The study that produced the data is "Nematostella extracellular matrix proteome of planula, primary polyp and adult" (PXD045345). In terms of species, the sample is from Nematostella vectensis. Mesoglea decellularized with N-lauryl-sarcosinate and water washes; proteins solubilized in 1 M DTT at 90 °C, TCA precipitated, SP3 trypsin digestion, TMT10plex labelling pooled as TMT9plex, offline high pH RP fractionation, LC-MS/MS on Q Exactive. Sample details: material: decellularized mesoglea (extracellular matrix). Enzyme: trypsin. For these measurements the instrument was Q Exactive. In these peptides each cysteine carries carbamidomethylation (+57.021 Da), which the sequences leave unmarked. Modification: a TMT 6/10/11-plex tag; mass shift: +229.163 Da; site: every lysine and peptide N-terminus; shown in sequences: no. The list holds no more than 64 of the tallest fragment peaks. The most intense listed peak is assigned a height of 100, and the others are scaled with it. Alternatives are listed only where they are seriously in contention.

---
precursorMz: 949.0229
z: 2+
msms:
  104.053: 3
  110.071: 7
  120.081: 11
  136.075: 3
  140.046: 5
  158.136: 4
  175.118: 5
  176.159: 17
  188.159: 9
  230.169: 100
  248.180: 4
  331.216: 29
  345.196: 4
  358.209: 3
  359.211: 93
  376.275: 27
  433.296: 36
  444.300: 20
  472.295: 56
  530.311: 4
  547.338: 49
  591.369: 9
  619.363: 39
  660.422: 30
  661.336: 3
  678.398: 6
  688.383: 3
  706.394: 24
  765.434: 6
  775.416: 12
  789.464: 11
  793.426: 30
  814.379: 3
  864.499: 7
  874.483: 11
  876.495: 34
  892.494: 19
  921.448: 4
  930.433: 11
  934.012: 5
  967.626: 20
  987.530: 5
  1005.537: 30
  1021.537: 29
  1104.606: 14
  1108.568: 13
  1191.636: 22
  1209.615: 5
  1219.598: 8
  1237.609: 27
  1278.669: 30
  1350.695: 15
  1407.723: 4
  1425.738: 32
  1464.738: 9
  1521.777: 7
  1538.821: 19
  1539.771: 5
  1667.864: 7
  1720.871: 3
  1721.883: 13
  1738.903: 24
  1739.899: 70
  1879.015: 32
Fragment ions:
| m/z | ion |
|---|---|
| 376.275 | y1 +K |
| 433.296 | y2 +G |
| 547.338 | y3 +N |
| 660.422 | y4 +I |
| 789.464 | y5 +E |
| 876.495 | y6 +S |
| 1005.537 | y7 +E |
| 1104.606 | y8 +V |
| 1191.636 | y9 +S |
| 1278.669 | y10 +S |
| 1425.738 | y11 +F |
| 1538.821 | y12 +I |
| 359.211 | b1 +E |
| 472.295 | b2 +I |
| 619.363 | b3 +F |
| 706.394 | b4 +S |
| 793.426 | b5 +S |
| 892.494 | b6 +V |
| 1021.537 | b7 +E |
| 1108.568 | b8 +S |
| 1237.609 | b9 +E |
| 1350.695 | b10 +I |
| 1464.738 | b11 +N |
| 530.311 | y3-NH3 |
| 987.530 | y7-H2O |
| 1407.723 | y11-H2O |
| 688.383 | b4-H2O |
| 775.416 | b5-H2O |
| 874.483 | b6-H2O |
| 1219.598 | b9-H2O |
| 331.216 | a1 |
| 444.300 | a2 |
| 591.369 | a3 |
| 678.398 | a4 |
| 765.434 | a5 |
| 864.499 | a6 |
| 1209.615 | a9 |
| 120.081 | Imm-F |
| 230.169 | whole tag |
Proposed peptide: EIFSSVESEINGK
ID confidence: secure
Mods: only the fixed ones; Elemental formula: C78[13C]8H139N17[15N]2O28; Calculated mass: 1896.0246 Da; Share of listed intensity explained: 77%; Bonds covered: 12 of 12; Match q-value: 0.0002; Observed mass: 1896.031 Da; Order not fixed by the main ion series: none